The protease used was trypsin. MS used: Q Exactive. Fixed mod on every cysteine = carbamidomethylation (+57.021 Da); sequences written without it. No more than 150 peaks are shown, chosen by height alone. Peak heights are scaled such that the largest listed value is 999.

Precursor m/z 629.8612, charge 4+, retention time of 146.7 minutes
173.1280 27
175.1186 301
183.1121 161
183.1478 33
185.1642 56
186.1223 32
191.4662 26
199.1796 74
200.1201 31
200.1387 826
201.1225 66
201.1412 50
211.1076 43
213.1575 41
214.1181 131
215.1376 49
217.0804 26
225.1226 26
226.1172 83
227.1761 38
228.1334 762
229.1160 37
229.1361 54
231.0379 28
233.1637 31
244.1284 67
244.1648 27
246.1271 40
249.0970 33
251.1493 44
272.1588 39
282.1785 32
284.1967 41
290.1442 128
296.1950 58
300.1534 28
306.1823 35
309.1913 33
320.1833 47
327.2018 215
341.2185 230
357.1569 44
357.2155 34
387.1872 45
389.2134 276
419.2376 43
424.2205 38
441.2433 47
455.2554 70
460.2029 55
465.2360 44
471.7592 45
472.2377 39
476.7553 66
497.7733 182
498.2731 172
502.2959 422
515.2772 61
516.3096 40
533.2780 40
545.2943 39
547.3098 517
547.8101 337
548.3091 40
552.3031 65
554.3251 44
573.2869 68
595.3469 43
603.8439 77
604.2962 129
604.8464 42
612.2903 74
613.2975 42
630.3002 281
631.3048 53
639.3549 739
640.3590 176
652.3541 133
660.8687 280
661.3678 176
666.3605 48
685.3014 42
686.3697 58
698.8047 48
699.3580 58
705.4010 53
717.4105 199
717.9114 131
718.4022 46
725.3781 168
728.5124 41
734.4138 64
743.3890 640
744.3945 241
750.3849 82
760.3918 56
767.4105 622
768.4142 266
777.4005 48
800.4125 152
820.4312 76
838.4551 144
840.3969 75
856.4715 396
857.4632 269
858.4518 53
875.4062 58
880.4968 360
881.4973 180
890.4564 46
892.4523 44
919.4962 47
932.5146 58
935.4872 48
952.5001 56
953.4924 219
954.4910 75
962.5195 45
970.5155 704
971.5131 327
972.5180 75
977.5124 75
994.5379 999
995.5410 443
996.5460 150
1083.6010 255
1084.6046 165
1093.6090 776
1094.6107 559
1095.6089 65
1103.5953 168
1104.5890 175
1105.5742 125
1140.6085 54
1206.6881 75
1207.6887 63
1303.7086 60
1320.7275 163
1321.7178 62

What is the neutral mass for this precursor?
2515.416 Da, found by subtracting 1.00728 from the m/z and multiplying the difference by 4.

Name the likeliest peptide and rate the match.
GLTDKDLINILNIVNLQHIVDR (secure, 99%)

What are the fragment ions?
175.12 = y(1)+, 185.16 = int(IV-CO), 186.12 = int(VN-CO), 199.18 = int(LI-CO), 200.14 = int(IN-CO), 201.12 = int(DL-CO), 201.14 = int(IN-CO) 13C, 213.16 = int(IV), 214.12 = int(VN), 215.14 = int(LT), 217.08 = int(TD), 227.18 = int(LI), 228.13 = int(IN), 229.12 = int(DL), 229.14 = int(IN) 13C, 244.13 = int(DK), 244.16 = a(3)+, 251.15 = int(HI), 272.16 = b(3)+, 290.14 = y(2)+, 320.18 = y(5)++, 327.20 = int(NIV), 341.22 = int(LIN), 387.19 = b(4)+, 389.21 = y(3)+, 441.24 = int(NIVN), 455.26 = int(NILN), 460.20 = int(TDKD), 472.24 = int(DKDL), 476.76 = b(9)-H2O++, 497.77 = y(8)++, 498.27 = y(8)++ 13C, 502.30 = y(4)+, 515.28 = b(5)+, 516.31 = y(13)+++, 547.31 = y(9)++, 547.81 = y(9)++ 13C, 548.31 = y(9)++ 13C2, 554.33 = y(14)+++, 603.84 = y(10)++, 612.29 = b(6)-H2O+, 613.30 = b(6)-H2O+ 13C, 639.35 = y(5)+, 640.36 = y(5)+ 13C, 652.35 = y(11)-NH3++, 660.87 = y(11)++, 661.37 = y(11)++ 13C, 717.41 = y(12)++, 717.91 = y(12)++ 13C, 725.38 = b(7)-H2O+, 743.39 = b(7)+, 744.39 = b(7)+ 13C, 750.38 = y(6)-NH3+, 767.41 = y(6)+, 768.41 = y(6)+ 13C, 838.46 = b(8)-H2O+, 856.47 = b(8)+, 880.50 = y(7)+, 881.50 = y(7)+ 13C, 952.50 = b(9)-H2O+, 953.49 = b(9)-NH3+, 954.49 = b(9)-NH3+ 13C, 970.52 = b(9)+, 971.51 = b(9)+ 13C, 972.52 = b(9)+ 13C2, 977.51 = y(8)-NH3+, 994.54 = y(8)+, 995.54 = y(8)+ 13C, 996.55 = y(8)+ 13C2, 1083.60 = b(10)+, 1084.60 = b(10)+ 13C, 1093.61 = y(9)+, 1094.61 = y(9)+ 13C, 1095.61 = y(9)+ 13C2, 1206.69 = y(10)+, 1207.69 = y(10)+ 13C, 1303.71 = y(11)-NH3+, 1320.73 = y(11)+

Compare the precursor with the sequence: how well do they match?
The calculated m/z comes out at 629.8603, for an error of +1.4 ppm.

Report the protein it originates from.
ABCD2 (MEDL_32465, A0A8S3SJM0), residues 568 to 589.

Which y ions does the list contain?
y1, y2, y3, y4, y5, y6, y7, y8, y9, y10, y11, y12, y13 and y14.

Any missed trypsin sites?
n = 1; after K5.